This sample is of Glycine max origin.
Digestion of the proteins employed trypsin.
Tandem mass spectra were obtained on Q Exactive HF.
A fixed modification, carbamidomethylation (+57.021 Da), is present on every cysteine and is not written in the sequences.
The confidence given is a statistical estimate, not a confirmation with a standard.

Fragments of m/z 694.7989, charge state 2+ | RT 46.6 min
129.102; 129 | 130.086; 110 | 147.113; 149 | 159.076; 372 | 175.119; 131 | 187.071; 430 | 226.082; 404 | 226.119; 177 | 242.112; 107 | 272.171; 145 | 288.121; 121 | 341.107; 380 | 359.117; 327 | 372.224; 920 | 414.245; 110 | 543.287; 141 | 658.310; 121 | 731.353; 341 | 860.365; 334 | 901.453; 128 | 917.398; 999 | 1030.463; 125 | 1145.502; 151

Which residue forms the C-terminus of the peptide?
Arginine [R].

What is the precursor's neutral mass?
1387.583 Da, calculated as (m/z − 1.00728) × 2.

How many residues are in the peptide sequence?
The peptide has 13 residues.

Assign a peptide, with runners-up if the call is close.
ENDLGSDDEAAPR
ID confidence: confident, 99%

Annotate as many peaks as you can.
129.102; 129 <none> | 130.086; 110 <none> | 147.113; 149 <none> | 159.076; 372 <none> | 175.119; 131 <y1+> | 187.071; 430 <none> | 226.082; 404 <b2-H2O+> | 226.119; 177 <none> | 242.112; 107 <none> | 272.171; 145 <y2+> | 288.121; 121 <none> | 341.107; 380 <b3-H2O+> | 359.117; 327 <b3+> | 372.224; 920 <none> | 414.245; 110 <y4+> | 543.287; 141 <y5+> | 658.310; 121 <y6+> | 731.353; 341 <none> | 860.365; 334 <y8+> | 901.453; 128 <none> | 917.398; 999 <y9+> | 1030.463; 125 <y10+> | 1145.502; 151 <y11+>